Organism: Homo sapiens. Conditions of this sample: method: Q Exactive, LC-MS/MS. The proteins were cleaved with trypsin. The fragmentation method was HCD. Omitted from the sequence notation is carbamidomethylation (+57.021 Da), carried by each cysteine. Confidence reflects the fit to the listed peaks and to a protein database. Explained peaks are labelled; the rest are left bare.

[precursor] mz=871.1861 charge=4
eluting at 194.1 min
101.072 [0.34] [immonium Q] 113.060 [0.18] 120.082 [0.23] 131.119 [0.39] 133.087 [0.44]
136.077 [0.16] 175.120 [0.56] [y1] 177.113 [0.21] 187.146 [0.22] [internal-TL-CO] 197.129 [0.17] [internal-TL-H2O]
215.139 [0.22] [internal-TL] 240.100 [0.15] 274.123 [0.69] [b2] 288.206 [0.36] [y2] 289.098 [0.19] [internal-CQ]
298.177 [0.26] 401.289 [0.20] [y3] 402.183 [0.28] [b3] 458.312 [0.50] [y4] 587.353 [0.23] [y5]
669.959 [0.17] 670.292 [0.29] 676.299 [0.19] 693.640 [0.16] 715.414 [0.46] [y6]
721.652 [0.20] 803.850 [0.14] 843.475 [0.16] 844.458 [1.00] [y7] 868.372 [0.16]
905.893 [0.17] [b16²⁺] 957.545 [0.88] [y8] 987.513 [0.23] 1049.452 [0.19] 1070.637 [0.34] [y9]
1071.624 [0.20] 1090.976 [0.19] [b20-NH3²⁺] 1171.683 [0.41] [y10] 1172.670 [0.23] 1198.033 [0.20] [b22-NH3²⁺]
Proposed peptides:
#1 LCQPEGIHICDGTEAENTATLTLLEQQ[Deamidated]GLIR (0.85)
#2 LCQPEGIHICDGTEAENTATLTLLEQ[Deamidated]QGLIR (0.05)
Positional isomers that this scan does not fully resolve.
Calculated monoisotopic mass: 3480.6865 Da
Precursor error: +8.3 ppm
Cleavages seen: 13 of 30
Protein match: Phosphoenolpyruvate carboxykinase [GTP], mitochondrial (PCK2, Q16822)
Location: 54-84
Protein's organism: Homo sapiens
Measured neutral mass: 3480.715 Da
Stretches of unproven order: L1-C2, P4-E16, N17-L21